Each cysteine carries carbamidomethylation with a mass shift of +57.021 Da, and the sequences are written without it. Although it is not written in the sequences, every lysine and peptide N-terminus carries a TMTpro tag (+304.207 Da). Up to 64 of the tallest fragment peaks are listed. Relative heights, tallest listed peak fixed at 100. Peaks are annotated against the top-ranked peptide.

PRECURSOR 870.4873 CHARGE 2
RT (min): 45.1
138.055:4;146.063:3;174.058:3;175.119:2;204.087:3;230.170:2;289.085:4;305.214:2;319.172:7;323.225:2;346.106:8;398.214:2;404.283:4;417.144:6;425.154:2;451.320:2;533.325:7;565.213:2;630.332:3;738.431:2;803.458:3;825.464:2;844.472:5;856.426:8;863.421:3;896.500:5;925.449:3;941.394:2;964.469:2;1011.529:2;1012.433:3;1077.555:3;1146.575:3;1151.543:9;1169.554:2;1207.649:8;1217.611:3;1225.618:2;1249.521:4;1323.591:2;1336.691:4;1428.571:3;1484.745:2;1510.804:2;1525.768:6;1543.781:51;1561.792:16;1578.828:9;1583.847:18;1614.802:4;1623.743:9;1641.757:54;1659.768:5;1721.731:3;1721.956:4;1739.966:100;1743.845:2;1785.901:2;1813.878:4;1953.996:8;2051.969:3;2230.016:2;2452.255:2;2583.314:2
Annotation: y1 +K = 451.32, y4 +GTE = 738.43, y5 +S = 825.46, y6 +A = 896.50, y7 +D = 1011.53, y9 +PV = 1207.65, y10 +E = 1336.69, b1 +V = 404.28, b2 +E = 533.33, b5 +PVD = 844.47, precursor = 1739.97, whole tag = 305.21
First choice: VEPVDASGTEK
Estimated confidence: fairly high
Other candidates: nothing close
Chemical formula: C63[13C]14H128N14[15N]4O26
Theoretical neutral mass: 1738.9598 Da
Precursor error: +0.1 ppm
Matched intensity: 32%
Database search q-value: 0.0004
Measured neutral mass: 1738.960 Da
Residues the ladder does not order: P3-V4, G8-E10

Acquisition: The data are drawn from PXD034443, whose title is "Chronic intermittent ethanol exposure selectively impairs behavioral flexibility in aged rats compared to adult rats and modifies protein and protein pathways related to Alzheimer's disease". Organism of origin: Rattus norvegicus. The sample: material: hippocampus; time: young adult (8 weeks old at start); tmt mix: ethanol gavage and water gavage rats; fraction: 18. The proteins were cleaved with trypsin. Spectra from Q Exactive HF.